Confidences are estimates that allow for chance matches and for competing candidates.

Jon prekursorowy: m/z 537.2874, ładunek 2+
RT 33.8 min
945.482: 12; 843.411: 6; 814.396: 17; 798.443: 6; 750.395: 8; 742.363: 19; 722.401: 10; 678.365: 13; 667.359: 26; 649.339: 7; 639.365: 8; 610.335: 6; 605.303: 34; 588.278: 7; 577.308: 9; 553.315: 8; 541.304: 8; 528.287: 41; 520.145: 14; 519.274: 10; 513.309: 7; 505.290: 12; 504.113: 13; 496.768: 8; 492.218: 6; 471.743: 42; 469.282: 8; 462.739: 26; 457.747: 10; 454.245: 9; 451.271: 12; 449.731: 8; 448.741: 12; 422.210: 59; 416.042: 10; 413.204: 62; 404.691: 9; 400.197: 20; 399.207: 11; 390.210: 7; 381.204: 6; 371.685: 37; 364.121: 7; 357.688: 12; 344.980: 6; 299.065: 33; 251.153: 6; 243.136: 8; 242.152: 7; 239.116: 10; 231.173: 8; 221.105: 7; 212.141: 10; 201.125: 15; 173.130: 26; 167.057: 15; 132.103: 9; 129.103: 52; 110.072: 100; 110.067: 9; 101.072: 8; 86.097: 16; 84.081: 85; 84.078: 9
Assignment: KM[+15.9949]SEIHTVL
Confidence: 99%
Modified residues: oxidation on M2
Error: +1.5 ppm
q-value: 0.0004
Protein match: Rho GTPase-activating protein 5 (ARHGAP5, Q13017)
Location: 514-522
Neutral mass: 1072.560 Da
Fragment assignments: {"imm(K-NH3)": 84.081, "imm(L/I)": 86.097, "imm(H)": 110.072, "y1": 132.103, "internal TV-CO": 173.130, "internal TV": 201.125, "b2-CH4SO": 212.141, "internal HT-H2O": 221.105, "y2": 231.173, "internal HT": 239.116, "internal EI": 243.136, "internal IH": 251.153, "internal M[+15.9949]SE": 364.121, "b6^2": 371.685, "b7-H2O^2": 413.204, "b7^2": 422.210, "y4-H2O": 451.271, "b8-H2O^2": 462.739, "y4": 469.282, "b8^2": 471.743, "b4": 492.218, "prec-CH4SO^2": 505.290, "prec-H2O^2": 528.287, "b5-CH4SO": 541.304, "a5": 577.308, "b5-NH3": 588.278, "b5": 605.303, "b6-CH4SO": 678.365, "b6": 742.363, "y7": 798.443, "b7": 843.411, "y8": 945.482}
Further peaks fit a co-eluting peptide: RPAEVGGM[+15.9949]QL (2+), giving b4 454.245, b5 553.315, b6 610.335, b7 667.359, b8 814.396

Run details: Sample source (organism): Homo sapiens. The sample: run type: fraction series; strain: SK-N-MC expressing HLA-A*02:01; material: cells; health: Ewing sarcoma; treatment: interferon gamma; dose: 100 IU/mL; time: 24 h; extract: HLA class I peptides (bb7.2 immunoprecipitation); fraction: 8. Peptides analyzed as is, no protease digest. Tandem mass spectra were obtained on Orbitrap Fusion by means of HCD fragmentation.